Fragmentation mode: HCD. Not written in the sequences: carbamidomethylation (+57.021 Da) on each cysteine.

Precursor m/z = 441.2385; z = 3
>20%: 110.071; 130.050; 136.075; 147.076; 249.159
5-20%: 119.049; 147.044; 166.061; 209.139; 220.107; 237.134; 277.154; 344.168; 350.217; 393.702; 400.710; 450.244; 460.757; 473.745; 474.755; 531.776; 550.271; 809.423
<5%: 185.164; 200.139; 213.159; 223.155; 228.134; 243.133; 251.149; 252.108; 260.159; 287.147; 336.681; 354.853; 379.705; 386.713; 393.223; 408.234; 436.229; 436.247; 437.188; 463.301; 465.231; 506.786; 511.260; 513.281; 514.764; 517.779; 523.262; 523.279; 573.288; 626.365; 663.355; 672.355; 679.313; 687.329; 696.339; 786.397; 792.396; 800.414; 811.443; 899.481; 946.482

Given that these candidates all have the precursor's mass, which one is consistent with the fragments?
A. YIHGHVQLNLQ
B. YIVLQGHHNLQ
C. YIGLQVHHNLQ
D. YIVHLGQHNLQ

Answer: D (YIVHLGQHNLQ). A count of matched b and y ions gives 6 for A, 10 for B, 8 for C and 14 for D.

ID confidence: 99%
Assigned peaks:
136.08: imm. Y
249.16: a2
110.07: imm. H
147.08: y1
130.05: y1-NH3
237.13: internal VH
531.78: b9^2+
350.22: internal IVH
277.15: b2
474.76: b8^2+
473.75: y8^2+
809.42: y7
209.14: internal VH-CO
437.19: internal GQHN
260.16: y2
185.16: internal IV-CO
811.44: b7
696.34: y6
465.23: y8-NH3^2+
252.11: internal HN
523.28: y9^2+
251.15: internal HL
513.28: b4
792.40: y7-NH3
436.23: internal HLGQ
200.14: internal NL-CO
511.26: y4
946.48: y8
514.76: y9-NH3^2+
679.31: y6-NH3
523.26: b9-NH3^2+
228.13: internal NL
626.37: b5
463.30: internal IVHL
243.13: y2-NH3
213.16: internal IV
223.16: internal HL-CO